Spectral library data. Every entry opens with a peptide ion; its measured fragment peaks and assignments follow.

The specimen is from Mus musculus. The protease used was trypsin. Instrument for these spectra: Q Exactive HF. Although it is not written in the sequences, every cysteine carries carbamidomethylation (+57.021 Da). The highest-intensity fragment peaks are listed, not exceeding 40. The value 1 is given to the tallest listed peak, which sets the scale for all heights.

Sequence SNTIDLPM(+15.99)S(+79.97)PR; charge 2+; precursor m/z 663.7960
110.0733|0.14 129.1045|0.15 136.0780|0.14 157.0633|0.14 169.1367|0.13 175.1205|0.26 [y1] 187.1479|0.17 202.0840|0.70 [b2]
244.1705|0.18 272.1741|0.82 [y2] 274.1934|0.12 285.1217|0.71 [b3-H2O] 303.1314|0.37 [b3] 312.1625|0.12 330.1733|0.18 353.1884|0.13
521.2882|0.47 531.2479|0.12 [b5] 567.3286|1.00 585.2849|0.51 [y5-H3PO4] 586.3004|0.18 619.2769|0.36 634.3826|0.36 683.2620|0.89 [y5]
698.3798|0.47 [y6-H3PO4] 749.3965|0.56 750.4124|0.27 796.3528|0.12 [y6] 797.3681|0.12 811.3694|0.34 812.3890|0.14 813.3931|0.63 [y7-H3PO4]
814.4128|0.30 815.4017|0.12 847.3909|0.24 862.4816|0.14 911.3680|0.38 [y7] 912.3843|0.17 926.4911|0.17 [y8-H3PO4] 1027.4658|0.17
Confidence: near certain